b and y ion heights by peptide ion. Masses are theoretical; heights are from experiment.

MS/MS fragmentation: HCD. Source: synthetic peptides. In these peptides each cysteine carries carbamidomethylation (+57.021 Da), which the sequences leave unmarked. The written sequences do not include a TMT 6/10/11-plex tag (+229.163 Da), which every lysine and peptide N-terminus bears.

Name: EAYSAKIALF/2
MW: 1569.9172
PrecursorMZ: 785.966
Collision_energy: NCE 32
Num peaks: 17
279.17 10 y2
359.21 220 b1
430.25 160 b2
554.82 380 b6++
593.31 140 b3
611.37 500 b7++
646.88 999 b8++
680.35 80 b4
703.43 719 b9++
751.38 70 b5
820.55 50 y5
891.59 40 y6
978.62 80 y7
1108.64 20 b6
1141.68 60 y8
1212.72 80 y9
1221.72 10 b7

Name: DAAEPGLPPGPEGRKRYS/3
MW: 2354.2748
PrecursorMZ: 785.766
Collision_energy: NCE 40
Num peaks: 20
106.05 20 y1
345.20 719 b1
416.23 380 b2
425.21 40 y3
487.27 529 b3
498.30 120 y6++
611.35 20 y8++
616.31 999 b4
688.39 80 y10++
713.37 110 b5
736.91 310 y11++
770.39 569 b6
782.47 40 y4
870.49 280 y14++
883.47 240 b7
970.53 20 y16++
995.59 30 y6
1006.05 120 y17++
1375.76 50 y10
1472.82 30 y11

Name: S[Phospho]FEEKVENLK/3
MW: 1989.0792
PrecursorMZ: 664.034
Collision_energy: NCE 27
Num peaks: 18
376.28 420 y1
397.17 649 b1
489.36 150 y2
544.24 50 b2
580.29 500 b5++
594.89 919 y6++
603.40 470 y3
629.83 999 b6++
659.41 699 y7++
673.28 230 b3
694.35 719 b7++
723.93 220 y8++
732.45 310 y4
751.37 170 b8++
797.47 809 y9++
802.32 140 b4
807.91 170 b9++
831.51 150 y5

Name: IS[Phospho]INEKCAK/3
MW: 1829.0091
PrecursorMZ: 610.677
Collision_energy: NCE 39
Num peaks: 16
304.18 10 y3++
343.25 999 b1
376.28 629 y1
447.31 400 y2
482.80 569 y4++
510.25 60 b2
547.33 220 y5++
604.35 400 y6++
607.34 440 y3
612.34 20 b6++
660.89 400 y7++
737.38 30 b4
866.42 10 b5
964.60 30 y4
1093.64 20 y5
1207.69 60 y6

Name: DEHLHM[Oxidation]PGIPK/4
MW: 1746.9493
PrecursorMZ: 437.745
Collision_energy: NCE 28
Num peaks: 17
237.17 999 y2++
306.15 20 b3++
336.83 220 b6+++
345.20 40 b1
369.18 40 b7+++
376.28 290 y1
388.19 430 b8+++
431.22 240 b5++
473.33 879 y2
474.24 20 b2
504.74 519 b6++
553.27 10 b7++
581.78 340 b8++
611.30 20 b3
638.32 60 b9++
724.38 30 b4
861.44 20 b5

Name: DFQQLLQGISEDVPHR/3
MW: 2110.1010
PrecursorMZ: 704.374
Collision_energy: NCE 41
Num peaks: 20
175.12 330 y1
205.12 10 y3++
312.18 40 y2
345.20 190 b1
409.23 420 y3
492.27 410 b2
508.30 589 y4
620.32 639 b3
623.33 110 y5
748.38 999 b4
752.37 70 y6
839.40 260 y7
861.47 410 b5
952.48 50 y8
974.55 100 b6
1009.51 220 y9
1102.61 20 b7
1137.56 90 y10
1159.63 40 b8
1250.65 30 y11

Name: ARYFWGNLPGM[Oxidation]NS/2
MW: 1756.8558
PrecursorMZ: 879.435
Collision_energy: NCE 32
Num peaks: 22
220.09 90 y2
301.21 40 b1
367.13 70 y3
424.15 40 y4
457.31 50 b2
505.77 30 b6++
521.20 999 y5
562.80 350 b7++
619.34 529 b8++
620.37 40 b3
634.29 90 y6
667.86 200 b9++
696.37 350 b10++
767.44 110 b4
769.89 220 b11++
826.91 190 b12++
953.52 100 b5
1010.54 60 b6
1124.58 290 b7
1237.67 629 b8
1391.74 40 b10
1538.78 20 b11

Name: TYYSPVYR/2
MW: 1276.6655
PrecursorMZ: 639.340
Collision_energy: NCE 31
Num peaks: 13
175.12 989 y1
331.22 290 b1
338.18 80 y2
494.28 230 b2
534.30 170 y4
621.34 230 y5
657.34 400 b3
744.38 999 b4
784.40 360 y6
841.43 60 b5
940.50 939 b6
947.46 689 y7
1103.56 519 b7

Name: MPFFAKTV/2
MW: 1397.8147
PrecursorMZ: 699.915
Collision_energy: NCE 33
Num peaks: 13
361.21 999 b1
458.26 30 b2
519.81 70 y7++
576.39 80 y3
590.85 150 b6++
605.33 40 b3
641.38 120 b7++
647.43 100 y4
752.40 50 b4
794.50 100 y5
823.44 40 b5
941.57 50 y6
1038.62 979 y7

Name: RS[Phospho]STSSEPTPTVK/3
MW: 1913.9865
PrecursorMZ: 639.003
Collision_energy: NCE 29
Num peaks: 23
277.14 30 b2++
337.23 669 y4++
371.18 30 b4++
376.28 250 y1
386.27 10 b1
387.75 30 y5++
414.69 30 b5++
436.28 120 y6++
458.21 20 b6++
475.34 210 y2
522.73 539 b7++
571.26 190 b8++
576.39 200 y3
621.78 220 b9++
638.35 490 y10++
673.44 999 y4
741.35 10 b4
774.49 90 y5
871.55 270 y6
1000.59 10 y7
1044.46 150 b7
1087.62 10 y8
1242.56 20 b9

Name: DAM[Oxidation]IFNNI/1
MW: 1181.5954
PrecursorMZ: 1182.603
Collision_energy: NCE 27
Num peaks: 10
345.20 430 b1
360.19 30 y3
416.23 400 b2
507.26 40 y4
563.27 769 b3
620.34 40 y5
676.35 999 b4
823.42 879 b5
937.47 609 b6
1051.51 619 b7

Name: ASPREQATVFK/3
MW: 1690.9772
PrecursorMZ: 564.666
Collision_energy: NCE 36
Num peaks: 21
301.21 158 b1
321.20 210 b4++
376.28 421 y1
385.72 210 b5++
388.24 315 b2
449.75 105 b6++
485.27 53 b7++
523.34 999 y2
535.79 158 b8++
585.33 158 b9++
622.41 368 y3
652.88 158 y9++
658.86 158 b10++
696.40 210 y10++
723.46 473 y4
770.44 263 b5
794.50 210 y5
922.56 105 y6
1051.60 105 y7
1169.65 53 b9
1316.72 53 b10

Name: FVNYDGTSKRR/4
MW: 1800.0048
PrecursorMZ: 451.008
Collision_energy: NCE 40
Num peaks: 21
175.12 559 y1
259.17 20 y4+++
292.86 40 y5+++
311.86 569 y6+++
331.22 20 y2
350.21 30 y7+++
377.24 999 b1
388.26 40 y4++
404.56 30 y8+++
438.78 30 y5++
442.58 10 y9+++
467.29 370 y6++
476.31 579 b2
524.81 160 y7++
542.97 10 b10+++
590.35 440 b3
606.34 50 y8++
663.36 30 y9++
712.89 10 y10++
753.41 20 b4
868.44 60 b5

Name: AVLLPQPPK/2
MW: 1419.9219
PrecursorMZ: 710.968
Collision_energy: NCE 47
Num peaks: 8
301.21 869 b1
376.28 619 y1
400.28 999 b2
473.33 410 y2
513.36 549 b3
570.38 350 y3
626.44 140 b4
795.49 10 y5